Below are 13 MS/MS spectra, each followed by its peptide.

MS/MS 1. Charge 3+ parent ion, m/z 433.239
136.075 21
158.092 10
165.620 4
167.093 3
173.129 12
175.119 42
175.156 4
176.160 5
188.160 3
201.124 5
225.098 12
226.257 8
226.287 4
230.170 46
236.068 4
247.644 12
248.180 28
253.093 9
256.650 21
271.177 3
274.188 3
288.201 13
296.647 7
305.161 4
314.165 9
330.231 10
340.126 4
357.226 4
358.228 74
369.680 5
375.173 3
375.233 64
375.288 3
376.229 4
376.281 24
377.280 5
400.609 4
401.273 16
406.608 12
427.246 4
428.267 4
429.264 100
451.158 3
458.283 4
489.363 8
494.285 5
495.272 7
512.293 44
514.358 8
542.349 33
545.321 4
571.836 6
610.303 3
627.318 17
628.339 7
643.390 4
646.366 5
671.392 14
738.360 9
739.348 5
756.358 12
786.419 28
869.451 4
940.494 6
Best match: [+229.1629]-QALEDHSIR (0.99)
Elemental formula: C52[13C]4H93N16[15N]O18; Source protein: Kinesin-like protein KIF14 (KIF14, Q15058); Taxon: Homo sapiens
Ion assignments: y1-NH3 158.092 | int SI-CO 173.129 | y1 175.119 | int SI 201.124 | int HS 225.098 | tag ion 230.170 | y4-H2O 2+ 247.644 | int DH 253.093 | y4 2+ 256.650 | y2-NH3 271.177 | y2 288.201 | y5-H2O 2+ 305.161 | y5 2+ 314.165 | a1 330.231 | int DHS 340.126 | y3-H2O 357.226 | b1 358.228 | y6-H2O 2+ 369.680 | y3 375.233 | a2 401.273 | b2 429.264 | y4-H2O 494.285 | y4-NH3 495.272 | y4 512.293 | a3 514.358 | b3 542.349 | y5 627.318 | b4 671.392 | y6 756.358 | b5 786.419 | y7 869.451

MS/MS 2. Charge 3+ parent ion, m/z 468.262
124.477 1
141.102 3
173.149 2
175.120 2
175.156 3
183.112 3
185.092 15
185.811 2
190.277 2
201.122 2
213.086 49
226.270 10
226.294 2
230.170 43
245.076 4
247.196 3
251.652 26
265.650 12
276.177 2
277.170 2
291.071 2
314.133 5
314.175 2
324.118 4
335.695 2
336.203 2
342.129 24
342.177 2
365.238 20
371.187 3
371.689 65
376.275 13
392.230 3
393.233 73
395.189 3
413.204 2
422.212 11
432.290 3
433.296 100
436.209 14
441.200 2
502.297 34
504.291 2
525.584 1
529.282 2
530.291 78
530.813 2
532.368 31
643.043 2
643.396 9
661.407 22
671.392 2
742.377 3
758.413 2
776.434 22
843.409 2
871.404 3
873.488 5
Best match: [+229.1629]-YHPDEVGK[+229.1629] (0.99)
Elemental formula: C58[13C]8H101N13[15N]2O18; Source protein: Serrate RNA effector molecule homolog (SRRT, Q9BXP5); Taxon: Homo sapiens
Ion assignments: int PD-CO 185.092 | int PD 213.086 | tag ion 230.170 | int DE 245.076 | b2 2+ 265.650 | b3 2+ 314.175 | int PDE-H2O 324.118 | int PDE 342.129 | a1 365.238 | b4 2+ 371.689 | y1 376.275 | b1 393.233 | y2 433.296 | b5 2+ 436.209 | int PDEV 441.200 | a2 502.297 | b2 530.291 | y3 532.368 | y4-H2O 643.396 | y4 661.407 | b4 742.377 | y5 776.434 | y6 873.488

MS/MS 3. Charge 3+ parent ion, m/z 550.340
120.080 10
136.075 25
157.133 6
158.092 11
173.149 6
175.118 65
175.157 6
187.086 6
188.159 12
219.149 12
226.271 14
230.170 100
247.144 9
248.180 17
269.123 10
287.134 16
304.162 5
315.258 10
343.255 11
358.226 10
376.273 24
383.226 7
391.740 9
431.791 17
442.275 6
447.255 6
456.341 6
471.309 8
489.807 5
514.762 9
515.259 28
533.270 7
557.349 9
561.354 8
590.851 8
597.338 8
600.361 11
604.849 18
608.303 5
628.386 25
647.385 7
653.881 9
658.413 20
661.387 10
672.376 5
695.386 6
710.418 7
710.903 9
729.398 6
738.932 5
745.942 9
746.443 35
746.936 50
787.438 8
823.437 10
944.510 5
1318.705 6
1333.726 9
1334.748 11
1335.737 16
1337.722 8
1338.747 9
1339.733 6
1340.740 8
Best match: [+229.1629]-IISEDEK[+229.1629]K[+229.1629] (0.90)
Elemental formula: C65[13C]12H132N13[15N]3O22; Source protein: Serine/threonine-protein kinase 10 (STK10, O94804); Taxon: Homo sapiens
Ion assignments: tag ion 230.170 | a1 315.258 | b1 343.255 | y1 376.273 | y3 2+ 431.791 | b2 456.341 | y6 2+ 597.338 | y7 2+ 653.881 | b5 787.438

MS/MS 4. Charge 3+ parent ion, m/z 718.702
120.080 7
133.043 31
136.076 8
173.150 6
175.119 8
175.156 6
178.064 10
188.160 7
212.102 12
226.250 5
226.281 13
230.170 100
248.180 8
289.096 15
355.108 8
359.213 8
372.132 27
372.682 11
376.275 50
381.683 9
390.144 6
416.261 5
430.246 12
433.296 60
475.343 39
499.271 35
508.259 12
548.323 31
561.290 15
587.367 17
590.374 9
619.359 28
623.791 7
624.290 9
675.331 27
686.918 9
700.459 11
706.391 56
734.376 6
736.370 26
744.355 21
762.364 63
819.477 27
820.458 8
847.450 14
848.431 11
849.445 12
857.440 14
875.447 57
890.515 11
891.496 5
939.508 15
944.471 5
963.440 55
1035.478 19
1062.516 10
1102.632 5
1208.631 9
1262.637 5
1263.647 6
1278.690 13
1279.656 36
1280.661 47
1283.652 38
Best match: [+229.1629]-EAMNSIC[+57.0215]QTALSADGK[+229.1629] (0.99)
Elemental formula: C83[13C]8H154N22[15N]2O31S2; Source protein: ORC ubiquitin ligase 1 (OBI1, Q5W0B1); Taxon: Homo sapiens
Ion assignments: imm. C(cam) 133.043 | tag ion 230.170 | int C[+57.0215]Q 289.096 | b1 359.213 | int C[+57.0215]QT-H2O 372.132 | y1 376.275 | int C[+57.0215]QT 390.144 | b2 430.246 | y2 433.296 | y3 548.323 | b3 561.290 | y4 619.359 | b4 675.331 | y5 706.391 | b5-H2O 744.355 | b5 762.364 | y6 819.477 | a6 847.450 | b6-H2O 857.440 | b6 875.447 | y7 890.515 | b7 1035.478 | y10 1279.656 | y10 M+1 1280.661

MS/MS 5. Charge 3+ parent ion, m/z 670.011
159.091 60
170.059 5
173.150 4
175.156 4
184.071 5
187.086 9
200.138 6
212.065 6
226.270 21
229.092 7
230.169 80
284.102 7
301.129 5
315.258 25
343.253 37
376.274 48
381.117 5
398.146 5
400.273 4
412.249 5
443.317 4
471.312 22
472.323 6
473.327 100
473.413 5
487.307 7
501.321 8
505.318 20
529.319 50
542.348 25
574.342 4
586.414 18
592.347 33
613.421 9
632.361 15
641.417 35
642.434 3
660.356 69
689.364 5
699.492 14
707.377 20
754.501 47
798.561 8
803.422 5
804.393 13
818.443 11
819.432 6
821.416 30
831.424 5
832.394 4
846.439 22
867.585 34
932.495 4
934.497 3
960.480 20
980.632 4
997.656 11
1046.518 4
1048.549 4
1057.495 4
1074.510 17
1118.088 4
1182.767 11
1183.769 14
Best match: [+229.1629]-LGEMWNNLNDSEK[+229.1629] (0.99)
Elemental formula: C81[13C]8H140N20[15N]2O28S; Source protein: High mobility group protein B3 (HMGB3, O15347); Taxon: Homo sapiens
Ion assignments: imm. W 159.091 | int NN 229.092 | tag ion 230.169 | int WN 301.129 | a1 315.258 | b1 343.253 | y1 376.274 | b2 400.273 | y2-H2O 487.307 | a3 501.321 | y2 505.318 | b3 529.319 | y3-H2O 574.342 | y3 592.347 | a4 632.361 | b4 660.356 | y4-H2O 689.364 | y4 707.377 | y5-H2O 803.422 | y5-NH3 804.393 | a5 818.443 | y5 821.416 | b5 846.439 | y6 934.497 | b6 960.480 | a7 1046.518 | y7 1048.549 | b7-NH3 1057.495 | b7 1074.510

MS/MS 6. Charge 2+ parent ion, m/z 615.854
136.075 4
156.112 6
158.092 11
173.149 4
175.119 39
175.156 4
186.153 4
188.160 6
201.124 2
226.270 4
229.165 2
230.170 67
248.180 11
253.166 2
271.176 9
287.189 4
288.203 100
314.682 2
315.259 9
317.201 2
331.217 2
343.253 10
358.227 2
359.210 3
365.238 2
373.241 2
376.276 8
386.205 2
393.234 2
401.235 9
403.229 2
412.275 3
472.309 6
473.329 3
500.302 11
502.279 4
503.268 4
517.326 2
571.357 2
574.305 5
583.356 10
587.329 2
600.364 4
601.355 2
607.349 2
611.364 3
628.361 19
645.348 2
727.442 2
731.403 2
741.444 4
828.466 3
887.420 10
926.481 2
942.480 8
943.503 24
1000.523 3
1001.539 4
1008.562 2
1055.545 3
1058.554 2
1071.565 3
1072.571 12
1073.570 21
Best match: [+229.1629]-GNVQISDLR (0.99)
Elemental formula: C49[13C]4H92N15[15N]O17; Source protein: Tubulin epsilon chain (TUBE1, Q9UJT0); Taxon: Homo sapiens
Ion assignments: y1-NH3 158.092 | y1 175.119 | int IS 201.124 | tag ion 230.170 | y2-NH3 271.176 | b1 287.189 | y2 288.203 | a2 373.241 | y3-NH3 386.205 | b2 401.235 | y3 403.229 | a3 472.309 | b3 500.302 | a4 600.364 | b4 628.361 | y6 731.403 | b5 741.444 | b7-NH3 926.481 | b7 943.503

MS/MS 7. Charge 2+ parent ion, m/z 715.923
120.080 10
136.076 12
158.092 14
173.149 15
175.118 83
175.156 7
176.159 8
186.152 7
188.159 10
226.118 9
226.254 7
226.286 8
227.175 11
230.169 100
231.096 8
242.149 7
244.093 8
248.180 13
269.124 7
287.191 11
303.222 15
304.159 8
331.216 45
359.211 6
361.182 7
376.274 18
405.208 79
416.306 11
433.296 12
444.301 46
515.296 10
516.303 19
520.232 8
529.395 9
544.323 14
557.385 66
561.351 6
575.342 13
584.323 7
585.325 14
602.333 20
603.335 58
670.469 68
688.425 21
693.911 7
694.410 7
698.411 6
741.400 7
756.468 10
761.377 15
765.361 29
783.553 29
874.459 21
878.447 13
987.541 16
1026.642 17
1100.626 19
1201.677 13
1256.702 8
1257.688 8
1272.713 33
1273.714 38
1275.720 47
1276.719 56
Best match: [+229.1629]-TLLLLQDTER (0.99)
Elemental formula: C60[13C]4H112N15[15N]O20; Source protein: Glutamate-rich protein 1 (ERICH1, Q86X53); Taxon: Homo sapiens
Ion assignments: y1-NH3 158.092 | y1 175.118 | int LL 227.175 | tag ion 230.169 | int TE 231.096 | int LQ 242.149 | int QD 244.093 | a1 303.222 | y2 304.159 | b1 331.216 | y3 405.208 | a2 416.306 | b2 444.301 | y4 520.232 | a3 529.395 | b3 557.385 | b4 670.469 | y6 761.377 | b5 783.553 | y7 874.459 | y8 987.541 | b7 1026.642 | y9 1100.626

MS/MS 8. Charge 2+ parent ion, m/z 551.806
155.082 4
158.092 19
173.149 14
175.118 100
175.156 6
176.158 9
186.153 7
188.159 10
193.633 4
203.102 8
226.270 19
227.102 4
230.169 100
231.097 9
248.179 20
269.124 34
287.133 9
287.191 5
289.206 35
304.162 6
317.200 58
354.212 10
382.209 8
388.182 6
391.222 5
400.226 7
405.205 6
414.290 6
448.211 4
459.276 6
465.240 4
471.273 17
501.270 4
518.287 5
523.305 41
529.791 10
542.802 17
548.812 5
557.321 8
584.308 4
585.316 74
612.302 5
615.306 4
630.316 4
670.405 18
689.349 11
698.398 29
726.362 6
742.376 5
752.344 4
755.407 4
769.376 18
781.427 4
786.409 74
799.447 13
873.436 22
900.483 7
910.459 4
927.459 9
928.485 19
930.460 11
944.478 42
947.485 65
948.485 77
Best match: [+229.1629]-SPGNLTER (0.99)
Elemental formula: C43[13C]4H80N13[15N]O16; Source protein: Sharpin (SHARPIN, Q9H0F6); Taxon: Homo sapiens
Ion assignments: int PG 155.082 | y1-NH3 158.092 | y1 175.118 | int TE-CO 203.102 | tag ion 230.169 | int TE 231.097 | int PGN 269.124 | y2-NH3 287.133 | a1 289.206 | y2 304.162 | b1 317.200 | int PGNL 382.209 | y3-NH3 388.182 | y3 405.205 | b3 471.273 | y4-NH3 501.270 | y4 518.287 | precursor-H2O 2+ 542.802 | a4 557.321 | b4 585.316 | y5-NH3 615.306 | a5 670.405 | y6 689.349 | b5 698.398 | y7-NH3 769.376 | b6-H2O 781.427 | y7 786.409 | b6 799.447 | b7 928.485

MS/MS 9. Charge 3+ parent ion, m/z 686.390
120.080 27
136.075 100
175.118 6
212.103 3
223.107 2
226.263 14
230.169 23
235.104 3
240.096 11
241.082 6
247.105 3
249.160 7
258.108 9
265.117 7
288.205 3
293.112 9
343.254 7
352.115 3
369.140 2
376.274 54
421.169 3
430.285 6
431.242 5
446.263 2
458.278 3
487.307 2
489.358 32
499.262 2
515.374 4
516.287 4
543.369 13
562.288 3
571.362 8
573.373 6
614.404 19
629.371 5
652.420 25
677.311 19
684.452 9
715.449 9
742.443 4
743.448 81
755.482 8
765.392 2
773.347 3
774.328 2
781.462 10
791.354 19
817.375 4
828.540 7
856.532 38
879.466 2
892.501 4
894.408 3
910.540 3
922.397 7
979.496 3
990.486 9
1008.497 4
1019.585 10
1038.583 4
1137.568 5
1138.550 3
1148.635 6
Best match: [+229.1629]-LSLAEIYEQEYIK[+229.1629] (0.99)
Elemental formula: C90[13C]8H155N17[15N]2O28; Source protein: U3 small nucleolar ribonucleoprotein protein MPP10 (MPHOSPH10, O00566); Taxon: Homo sapiens
Ion assignments: imm. Y 136.075 | tag ion 230.169 | int EQ-H2O 240.096 | int EQ 258.108 | int YE-CO 265.117 | int YE 293.112 | b1 343.254 | y1 376.274 | int YEQ 421.169 | b2 430.285 | y5-H2O 2+ 446.263 | y2 489.358 | a3 515.374 | b3 543.369 | b4 614.404 | y3 652.420 | a5 715.449 | b5 743.448 | y4 781.462 | a6 828.540 | b6 856.532 | y5-NH3 892.501 | b7 1019.585 | b8 1148.635

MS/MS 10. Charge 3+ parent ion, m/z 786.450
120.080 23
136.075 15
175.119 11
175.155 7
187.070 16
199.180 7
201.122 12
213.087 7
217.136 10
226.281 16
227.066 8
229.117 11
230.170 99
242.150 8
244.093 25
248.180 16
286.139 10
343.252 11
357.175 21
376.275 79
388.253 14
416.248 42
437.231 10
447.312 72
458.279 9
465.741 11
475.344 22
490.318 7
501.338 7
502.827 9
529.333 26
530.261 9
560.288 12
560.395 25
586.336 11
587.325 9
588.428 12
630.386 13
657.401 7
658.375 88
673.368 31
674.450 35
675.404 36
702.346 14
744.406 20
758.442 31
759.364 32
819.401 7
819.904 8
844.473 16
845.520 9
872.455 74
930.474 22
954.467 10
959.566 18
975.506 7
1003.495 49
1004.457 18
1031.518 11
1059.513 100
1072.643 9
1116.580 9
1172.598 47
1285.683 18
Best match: [+229.1629]-INESAEGEIIIDGINIAK[+229.1629] (0.99)
Elemental formula: C98[13C]8H179N23[15N]2O34; Source protein: Multidrug resistance-associated protein 1 (ABCC1, P33527); Taxon: Homo sapiens
Ion assignments: tag ion 230.170 | int IDG 286.139 | b1 343.252 | y1 376.275 | y2 447.312 | y3 560.395 | b3 586.336 | y4-NH3 657.401 | b4 673.368 | b5 744.406 | b7 930.474 | y7 959.566 | a8 1031.518 | b8 1059.513 | y8 1072.643 | b9 1172.598 | b10 1285.683

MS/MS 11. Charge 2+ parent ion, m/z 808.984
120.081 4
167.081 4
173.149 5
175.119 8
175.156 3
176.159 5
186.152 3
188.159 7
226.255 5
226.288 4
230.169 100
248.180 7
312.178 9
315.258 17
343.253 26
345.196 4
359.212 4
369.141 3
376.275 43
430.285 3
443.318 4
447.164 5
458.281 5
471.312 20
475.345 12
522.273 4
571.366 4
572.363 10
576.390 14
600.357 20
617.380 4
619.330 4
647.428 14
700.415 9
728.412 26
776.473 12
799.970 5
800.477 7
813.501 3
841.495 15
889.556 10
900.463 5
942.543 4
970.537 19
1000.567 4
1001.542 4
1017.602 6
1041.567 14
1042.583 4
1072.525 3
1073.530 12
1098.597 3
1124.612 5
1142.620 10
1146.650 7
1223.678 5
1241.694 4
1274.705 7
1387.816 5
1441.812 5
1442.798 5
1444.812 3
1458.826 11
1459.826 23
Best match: [+229.1629]-LQEQLEATVK[+229.1629] (0.99)
Elemental formula: C66[13C]8H127N15[15N]2O22; Source protein: Spindle assembly abnormal protein 6 homolog (SASS6, Q6UVJ0); Taxon: Homo sapiens
Ion assignments: tag ion 230.169 | a1 315.258 | b1 343.253 | y1 376.275 | a2 443.318 | b2 471.312 | y2 475.345 | a3 572.363 | y3 576.390 | b3 600.357 | y4 647.428 | a4 700.415 | b4 728.412 | y5 776.473 | precursor-H2O 2+ 799.970 | precursor-NH3 2+ 800.477 | a5 813.501 | b5 841.495 | y6 889.556 | a6 942.543 | b6 970.537 | y7 1017.602 | b7 1041.567 | b8-H2O 1124.612 | b8 1142.620 | y8 1146.650 | b9-H2O 1223.678 | b9 1241.694 | y9 1274.705

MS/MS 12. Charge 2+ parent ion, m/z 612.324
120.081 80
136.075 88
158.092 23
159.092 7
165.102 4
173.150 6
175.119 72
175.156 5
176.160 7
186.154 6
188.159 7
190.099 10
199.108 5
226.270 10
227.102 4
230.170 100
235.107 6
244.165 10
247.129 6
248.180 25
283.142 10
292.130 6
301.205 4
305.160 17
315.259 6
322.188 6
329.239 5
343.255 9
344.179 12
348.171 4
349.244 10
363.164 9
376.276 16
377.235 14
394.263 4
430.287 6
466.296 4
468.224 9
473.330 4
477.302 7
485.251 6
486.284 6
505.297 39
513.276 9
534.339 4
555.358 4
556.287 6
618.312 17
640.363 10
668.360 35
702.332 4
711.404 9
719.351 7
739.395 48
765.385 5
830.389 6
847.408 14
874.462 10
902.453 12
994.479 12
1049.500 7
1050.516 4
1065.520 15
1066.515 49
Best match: [+229.1629]-FQYAYFR (0.99)
Elemental formula: C58[13C]4H83N12[15N]O13; Source protein: Transcription termination factor 4, mitochondrial (MTERF4, Q7Z6M4); Taxon: Homo sapiens
Ion assignments: imm. F 120.081 | imm. Y 136.075 | y1-NH3 158.092 | y1 175.119 | tag ion 230.170 | int YA 235.107 | int QY 292.130 | y2-NH3 305.160 | y2 322.188 | a1 349.244 | int QYA 363.164 | b1 377.235 | y3-NH3 468.224 | a2 477.302 | y3 485.251 | b2 505.297 | y4 556.287 | a3 640.363 | b3 668.360 | y5-NH3 702.332 | a4 711.404 | y5 719.351 | b4 739.395 | y6-NH3 830.389 | y6 847.408 | a5 874.462 | b5 902.453

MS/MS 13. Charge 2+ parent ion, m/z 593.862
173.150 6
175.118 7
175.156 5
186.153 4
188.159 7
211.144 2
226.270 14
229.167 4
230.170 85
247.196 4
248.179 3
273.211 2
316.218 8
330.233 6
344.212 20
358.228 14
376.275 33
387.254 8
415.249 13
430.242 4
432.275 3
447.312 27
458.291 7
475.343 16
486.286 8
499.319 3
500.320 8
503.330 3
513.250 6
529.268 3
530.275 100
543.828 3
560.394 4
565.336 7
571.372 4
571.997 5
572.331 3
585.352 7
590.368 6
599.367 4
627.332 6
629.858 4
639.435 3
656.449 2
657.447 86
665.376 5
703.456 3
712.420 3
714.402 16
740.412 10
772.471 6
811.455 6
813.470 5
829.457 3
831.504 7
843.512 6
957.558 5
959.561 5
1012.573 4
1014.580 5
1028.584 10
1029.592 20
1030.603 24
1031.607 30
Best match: [+229.1629]-NADPIAK[+229.1629] (0.99)
Elemental formula: C47[13C]8H93N11[15N]2O15; Source protein: Schlafen family member 11 (SLFN11, Q7Z7L1); Taxon: Homo sapiens
Ion assignments: int PI 211.144 | tag ion 230.170 | a1 316.218 | b1 344.212 | y1 376.275 | a2 387.254 | b2 415.249 | y2 447.312 | b3-NH3 513.250 | b3 530.275 | y3 560.394 | precursor-NH3 2+ 585.352 | b4 627.332 | y4-H2O 639.435 | y4 657.447 | a5 712.420 | b5 740.412 | y5 772.471 | b6 811.455 | y6 843.512

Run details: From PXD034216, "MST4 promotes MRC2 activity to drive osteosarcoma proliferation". Organism: Homo sapiens. Sample conditions: strain: SaOS-2; material: osteosarcoma cells; tmt mix: MST4 overexpression and empty vector control, three replicates each. Digestion enzyme: trypsin. Spectra were acquired by HCD fragmentation; the instrument was Orbitrap Fusion.